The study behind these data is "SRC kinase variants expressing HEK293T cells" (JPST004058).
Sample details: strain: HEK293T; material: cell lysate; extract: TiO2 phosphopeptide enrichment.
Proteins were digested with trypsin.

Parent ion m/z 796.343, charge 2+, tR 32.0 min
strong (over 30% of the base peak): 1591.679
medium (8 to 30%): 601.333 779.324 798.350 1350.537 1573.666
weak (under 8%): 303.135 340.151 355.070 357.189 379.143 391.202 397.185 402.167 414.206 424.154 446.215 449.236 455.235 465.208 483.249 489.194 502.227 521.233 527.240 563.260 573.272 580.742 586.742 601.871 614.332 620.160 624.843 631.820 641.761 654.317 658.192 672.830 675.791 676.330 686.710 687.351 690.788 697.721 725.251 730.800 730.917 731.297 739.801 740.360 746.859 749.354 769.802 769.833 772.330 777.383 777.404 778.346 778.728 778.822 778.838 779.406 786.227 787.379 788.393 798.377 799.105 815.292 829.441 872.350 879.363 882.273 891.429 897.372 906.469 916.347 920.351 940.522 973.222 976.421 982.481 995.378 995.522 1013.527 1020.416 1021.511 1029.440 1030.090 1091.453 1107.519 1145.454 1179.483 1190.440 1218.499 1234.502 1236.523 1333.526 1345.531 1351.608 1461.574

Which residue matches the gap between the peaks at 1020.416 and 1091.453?
Gap 71.037: alanine (A), residue mass 71.037.

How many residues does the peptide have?
13 residues.

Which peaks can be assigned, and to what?
563.26 (y4), 676.33 (y5), 777.38 (y6), 1020.42 (y7), 1091.45 (y8), 1350.54 (y11), 739.80 (y12 2+), 414.21 (b4), 815.29 (b7), 916.35 (b8), 1029.44 (b9), 580.74 (y9-H2O 2+), 1218.50 (y10-NH3), 1333.53 (y11-NH3), 1461.57 (y12-NH3), 730.80 (y12-H2O 2+), 731.30 (y12-NH3 2+), 340.15 (b3-NH3), 1591.68 (precursor)

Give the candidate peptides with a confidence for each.
LQDGSAY(ph)TIDWSR
Confidence in the match: 0.99
Could also be: nothing close

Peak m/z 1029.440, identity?
The peak at m/z 1029.440 is b9: the first 9 residues (LQDGSAYTI), charge 1+.

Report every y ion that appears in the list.
y4, y5, y6, y7, y8, y11 and y12.

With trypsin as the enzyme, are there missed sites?
No, none.

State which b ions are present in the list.
b4, b7, b8 and b9.